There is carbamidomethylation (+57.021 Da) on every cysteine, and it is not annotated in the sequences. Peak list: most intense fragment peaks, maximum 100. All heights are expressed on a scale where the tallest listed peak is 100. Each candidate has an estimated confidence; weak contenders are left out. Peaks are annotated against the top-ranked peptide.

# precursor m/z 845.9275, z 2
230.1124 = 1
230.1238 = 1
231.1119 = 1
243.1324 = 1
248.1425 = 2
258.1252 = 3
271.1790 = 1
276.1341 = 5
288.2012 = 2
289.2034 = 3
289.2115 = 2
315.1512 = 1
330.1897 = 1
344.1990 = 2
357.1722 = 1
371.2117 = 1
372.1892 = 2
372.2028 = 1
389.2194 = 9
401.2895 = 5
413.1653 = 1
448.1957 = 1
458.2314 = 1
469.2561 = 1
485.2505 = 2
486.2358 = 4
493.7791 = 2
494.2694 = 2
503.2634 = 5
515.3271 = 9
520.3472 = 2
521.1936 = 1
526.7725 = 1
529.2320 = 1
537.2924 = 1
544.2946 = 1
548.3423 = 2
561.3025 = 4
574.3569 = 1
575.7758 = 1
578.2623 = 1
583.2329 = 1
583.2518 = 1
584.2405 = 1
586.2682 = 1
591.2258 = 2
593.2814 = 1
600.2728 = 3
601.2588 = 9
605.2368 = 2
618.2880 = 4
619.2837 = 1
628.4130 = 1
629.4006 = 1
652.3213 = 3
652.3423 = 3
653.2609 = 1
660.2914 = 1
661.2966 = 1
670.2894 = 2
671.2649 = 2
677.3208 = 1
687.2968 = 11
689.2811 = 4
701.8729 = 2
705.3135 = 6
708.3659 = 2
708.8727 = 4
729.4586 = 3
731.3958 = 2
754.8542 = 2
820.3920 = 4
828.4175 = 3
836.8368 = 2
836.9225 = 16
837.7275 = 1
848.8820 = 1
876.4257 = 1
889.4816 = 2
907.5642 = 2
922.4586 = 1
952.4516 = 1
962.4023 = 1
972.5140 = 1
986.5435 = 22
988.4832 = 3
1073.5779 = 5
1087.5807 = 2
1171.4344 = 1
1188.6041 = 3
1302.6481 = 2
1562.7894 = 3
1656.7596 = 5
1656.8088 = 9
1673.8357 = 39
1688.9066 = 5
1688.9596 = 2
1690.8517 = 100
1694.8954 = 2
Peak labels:
288.20 y2
401.29 y3
515.33 y4
628.41 y5
729.46 y6
889.48 y7
986.54 y8
493.78 y8²⁺
1073.58 y9
537.29 y9²⁺
1188.60 y10
1302.65 y11
708.37 y12²⁺
1562.79 y13
276.13 b2
389.22 b3
503.26 b4
618.29 b5
705.31 b6
962.40 b8
271.18 y2-NH3
258.13 b2-H2O
371.21 b3-H2O
372.19 b3-NH3
485.25 b4-H2O
486.24 b4-NH3
600.27 b5-H2O
601.26 b5-NH3
687.30 b6-H2O
248.14 a2
677.32 a6
836.92 precursor-H2O²⁺
1690.85 precursor
586.27 internal PCTLN
708.87 y12²⁺ 13C
Possible identities:
- QFLNDSPCTLNLLR 0.99
Modifications: only the fixed ones | Explained intensity: 62% | Cleavages seen: 12 of 13 | Protein match: DNA repair protein RecN (Amuc_0877, B2UQH5) | Protein positions: 106-119 | Taxon: Akkermansia muciniphila | Observed mass: 1689.840 Da | Order taken from the database: L13-R14

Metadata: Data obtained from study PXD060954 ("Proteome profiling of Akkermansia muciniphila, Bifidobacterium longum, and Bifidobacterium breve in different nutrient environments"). Sample from Akkermansia muciniphila ATCC BAA-835. Experimental condition: strain: ATCC BAA-835; treatment: monoculture; medium: BHI base medium; material: cell pellet; time: 24 h. Protease: trypsin. Acquired on timsTOF Pro.